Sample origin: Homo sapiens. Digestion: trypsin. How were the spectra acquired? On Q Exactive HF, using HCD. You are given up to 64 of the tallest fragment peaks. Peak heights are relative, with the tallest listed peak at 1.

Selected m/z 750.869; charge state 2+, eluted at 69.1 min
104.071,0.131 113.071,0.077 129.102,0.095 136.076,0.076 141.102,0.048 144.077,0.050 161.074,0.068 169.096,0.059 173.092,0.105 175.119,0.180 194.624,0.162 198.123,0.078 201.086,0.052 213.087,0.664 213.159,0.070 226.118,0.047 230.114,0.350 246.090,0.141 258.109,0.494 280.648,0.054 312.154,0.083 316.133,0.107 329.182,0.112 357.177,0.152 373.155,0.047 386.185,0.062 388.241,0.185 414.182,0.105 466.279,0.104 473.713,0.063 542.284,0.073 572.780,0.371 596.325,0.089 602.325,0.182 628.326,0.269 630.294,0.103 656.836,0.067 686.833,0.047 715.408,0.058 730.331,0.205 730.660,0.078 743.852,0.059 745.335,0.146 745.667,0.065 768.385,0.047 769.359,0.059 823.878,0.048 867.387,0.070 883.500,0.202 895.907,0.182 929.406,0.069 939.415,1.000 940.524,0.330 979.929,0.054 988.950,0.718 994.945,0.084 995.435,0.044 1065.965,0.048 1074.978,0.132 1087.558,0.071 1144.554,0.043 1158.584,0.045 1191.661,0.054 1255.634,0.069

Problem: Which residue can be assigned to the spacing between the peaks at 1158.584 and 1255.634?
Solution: The spacing of 97.050 matches proline (P), whose residue mass is 97.053.

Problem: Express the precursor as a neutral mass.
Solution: The neutral mass is 1499.723 Da, from (m/z − 1.00728) × 2.

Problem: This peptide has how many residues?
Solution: Length: 15 residues.

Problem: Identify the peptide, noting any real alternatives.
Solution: [Carbamidomethyl]-MGPAM[Oxidation]GPALGAGIER (prob. 85%)

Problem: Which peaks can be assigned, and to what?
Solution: a1 161.074; y1 175.119; b2 246.090; a4 386.185; b4 414.182; y13-CH4SO(2+) 596.325; y6 602.325; y13(2+) 628.326; y14(2+) 656.836; y7 715.408; y9 883.500; y10 940.524; y11 1087.558; y12 1158.584; y13 1255.634

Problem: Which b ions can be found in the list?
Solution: b2 and b4.

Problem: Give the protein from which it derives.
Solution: Heterogeneous nuclear ribonucleoprotein M (HNRNPM, P52272), residues 592 to 606.